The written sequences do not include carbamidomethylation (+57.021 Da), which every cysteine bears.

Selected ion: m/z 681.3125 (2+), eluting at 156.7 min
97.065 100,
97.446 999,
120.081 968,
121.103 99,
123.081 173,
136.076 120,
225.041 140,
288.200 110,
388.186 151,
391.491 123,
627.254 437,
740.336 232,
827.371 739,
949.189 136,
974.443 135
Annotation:
y4	627.254
y5 +L	740.336
y6 +S	827.371
y7 +F	974.443
b3 +[Gln->pyro-Glu]-QYL	388.186
immonium F	120.081
immonium Y	136.076
Ranking:
* [Gln->pyro-Glu]-QYLFSLYECR: good
Mods: cyclisation to pyroglutamate on the N-terminus
Taxon: Mus musculus
Precursor neutral mass: 1360.610 Da
Stretches of unproven order: Q1-L3, Y7-R10

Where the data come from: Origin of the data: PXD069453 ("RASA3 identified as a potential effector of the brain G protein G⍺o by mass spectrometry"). Organism(s): Mus musculus. Sample conditions: material: whole brain lysate immunoprecipitate; treatment: control IgG IP; extract: gel plug in-gel tryptic digest. The digesting enzyme was trypsin. Acquired on Q Exactive Plus with HCD.